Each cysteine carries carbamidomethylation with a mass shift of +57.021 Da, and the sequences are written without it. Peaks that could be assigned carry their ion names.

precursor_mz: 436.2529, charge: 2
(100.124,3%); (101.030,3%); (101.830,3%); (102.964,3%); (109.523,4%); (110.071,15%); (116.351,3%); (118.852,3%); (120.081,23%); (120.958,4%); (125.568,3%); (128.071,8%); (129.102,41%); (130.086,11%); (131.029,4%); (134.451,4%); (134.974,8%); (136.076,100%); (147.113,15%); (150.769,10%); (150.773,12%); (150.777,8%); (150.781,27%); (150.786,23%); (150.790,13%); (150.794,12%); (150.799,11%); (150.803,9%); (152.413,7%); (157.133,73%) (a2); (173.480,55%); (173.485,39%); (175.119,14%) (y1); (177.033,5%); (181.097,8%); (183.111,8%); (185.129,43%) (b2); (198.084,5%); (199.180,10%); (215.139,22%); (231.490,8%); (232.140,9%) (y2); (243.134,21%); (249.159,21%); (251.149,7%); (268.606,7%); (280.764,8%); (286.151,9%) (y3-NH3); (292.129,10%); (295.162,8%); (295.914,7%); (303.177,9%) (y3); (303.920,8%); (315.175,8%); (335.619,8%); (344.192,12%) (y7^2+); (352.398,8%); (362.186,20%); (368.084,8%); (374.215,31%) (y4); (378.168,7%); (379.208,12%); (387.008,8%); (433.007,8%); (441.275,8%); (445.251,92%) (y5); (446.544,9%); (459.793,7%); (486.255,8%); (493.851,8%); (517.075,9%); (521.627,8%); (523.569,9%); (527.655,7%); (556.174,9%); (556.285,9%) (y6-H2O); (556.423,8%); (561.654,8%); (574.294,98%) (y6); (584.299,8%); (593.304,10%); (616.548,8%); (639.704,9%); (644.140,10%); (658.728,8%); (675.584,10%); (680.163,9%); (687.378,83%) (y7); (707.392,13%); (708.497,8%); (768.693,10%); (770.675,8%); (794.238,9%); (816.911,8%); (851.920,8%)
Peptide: ALLEAAAGR [0.99]
Formula: C37H66N12O12
Explained intensity: 33%
Backbone bonds with an ion: 7 of 8
Precursor neutral mass: 870.491 Da

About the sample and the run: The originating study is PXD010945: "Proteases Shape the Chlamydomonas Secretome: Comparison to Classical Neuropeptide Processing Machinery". The sample comes from Chlamydomonas reinhardtii. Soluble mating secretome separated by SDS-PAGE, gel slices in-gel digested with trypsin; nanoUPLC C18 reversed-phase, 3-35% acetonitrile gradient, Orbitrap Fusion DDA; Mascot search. Protein cleavage by trypsin. MS/MS on Orbitrap Fusion, fragmentation by HCD.